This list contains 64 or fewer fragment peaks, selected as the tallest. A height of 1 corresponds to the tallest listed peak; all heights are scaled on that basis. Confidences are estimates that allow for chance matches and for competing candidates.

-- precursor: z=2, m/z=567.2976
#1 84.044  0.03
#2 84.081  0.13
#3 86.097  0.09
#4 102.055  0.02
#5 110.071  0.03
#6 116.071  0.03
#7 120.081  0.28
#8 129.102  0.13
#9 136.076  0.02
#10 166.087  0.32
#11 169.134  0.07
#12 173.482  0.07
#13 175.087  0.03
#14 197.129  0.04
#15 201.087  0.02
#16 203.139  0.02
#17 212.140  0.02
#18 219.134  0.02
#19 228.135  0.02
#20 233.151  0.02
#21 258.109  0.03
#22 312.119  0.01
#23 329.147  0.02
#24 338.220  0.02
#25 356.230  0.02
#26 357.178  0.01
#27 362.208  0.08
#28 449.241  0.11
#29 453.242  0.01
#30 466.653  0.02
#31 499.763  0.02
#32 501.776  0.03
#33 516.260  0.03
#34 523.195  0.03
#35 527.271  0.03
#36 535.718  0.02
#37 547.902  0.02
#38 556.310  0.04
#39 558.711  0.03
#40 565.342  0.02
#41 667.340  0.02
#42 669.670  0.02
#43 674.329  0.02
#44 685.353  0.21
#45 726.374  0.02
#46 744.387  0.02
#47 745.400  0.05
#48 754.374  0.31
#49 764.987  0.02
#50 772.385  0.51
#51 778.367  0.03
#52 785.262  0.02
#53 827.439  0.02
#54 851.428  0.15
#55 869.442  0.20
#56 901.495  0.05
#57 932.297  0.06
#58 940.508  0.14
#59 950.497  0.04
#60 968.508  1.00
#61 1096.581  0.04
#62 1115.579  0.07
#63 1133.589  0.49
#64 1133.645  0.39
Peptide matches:
* KVQEAESPVF | very strong
Theoretical neutral mass: 1132.5764 Da
Precursor error: +3.7 ppm
Explained intensity: 75%
Cleavages seen: 6 of 9
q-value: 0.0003
From protein: Sodium-dependent phosphate transporter 2 (SLC20A2, Q08357)
Protein's organism: Homo sapiens
Neutral mass: 1132.581 Da
Residues the ladder does not order: K1-Q3, E4-A5
Fragment assignments:
- 84.04: E-H2O immonium
- 84.08: K-NH3 immonium
- 102.06: E immonium
- 120.08: F immonium
- 166.09: y1
- 169.13: internal-PV-CO
- 197.13: internal-PV
- 201.09: internal-EA
- 228.14: internal-VQ
- 258.11: internal-QE
- 329.15: internal-QEA
- 338.22: b3-H2O
- 356.23: b3
- 357.18: internal-VQE
- 362.21: y3
- 449.24: y4
- 556.31: b5
- 667.34: b6-H2O
- 685.35: b6
- 744.39: a7
- 754.37: b7-H2O
- 772.39: b7
- 778.37: y7
- 851.43: b8-H2O
- 869.44: b8
- 940.51: a9
- 950.50: b9-H2O
- 968.51: b9
- 1133.59: parent

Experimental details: The sample originates from Homo sapiens. Sample conditions: run type: fraction series; strain: SK-N-MC expressing HLA-A*02:01; material: cells; health: Ewing sarcoma; treatment: untreated; extract: HLA class I peptides (bb7.2 immunoprecipitation); fraction: 7. Protease digestion: not performed. MS/MS acquired on Orbitrap Fusion.